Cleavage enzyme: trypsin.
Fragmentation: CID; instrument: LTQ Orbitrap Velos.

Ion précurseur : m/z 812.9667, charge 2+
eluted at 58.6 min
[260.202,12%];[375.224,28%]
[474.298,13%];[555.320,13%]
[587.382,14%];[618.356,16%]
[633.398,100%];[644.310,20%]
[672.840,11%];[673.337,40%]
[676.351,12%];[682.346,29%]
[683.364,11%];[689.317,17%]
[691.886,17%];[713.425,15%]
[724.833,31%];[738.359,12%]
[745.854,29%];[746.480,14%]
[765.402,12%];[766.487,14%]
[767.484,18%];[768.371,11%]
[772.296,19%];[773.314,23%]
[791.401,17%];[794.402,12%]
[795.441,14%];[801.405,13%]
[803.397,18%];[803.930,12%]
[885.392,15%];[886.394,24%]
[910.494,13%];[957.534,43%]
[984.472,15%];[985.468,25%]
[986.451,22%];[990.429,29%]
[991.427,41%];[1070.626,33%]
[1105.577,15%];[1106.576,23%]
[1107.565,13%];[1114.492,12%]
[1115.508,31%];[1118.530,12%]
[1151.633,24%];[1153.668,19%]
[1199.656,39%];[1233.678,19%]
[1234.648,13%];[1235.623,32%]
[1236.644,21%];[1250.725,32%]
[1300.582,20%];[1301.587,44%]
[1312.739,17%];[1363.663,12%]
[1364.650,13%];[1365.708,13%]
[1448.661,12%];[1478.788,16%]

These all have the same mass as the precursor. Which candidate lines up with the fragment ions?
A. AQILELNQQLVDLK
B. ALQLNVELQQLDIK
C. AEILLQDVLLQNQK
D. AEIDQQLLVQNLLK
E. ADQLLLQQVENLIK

A, which is AQILELNQQLVDLK.

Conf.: 99%
Assignments: 260.202: y2, 375.224: y3, 474.298: y4, 555.320: b5, 587.382: y5, 713.425: y12^2, 765.402: b7-NH3, 910.494: b8, 957.534: y8, 1070.626: y9, 1151.633: b10, 1199.656: y10, 1233.678: b11-NH3, 1250.725: b11, 1312.739: y11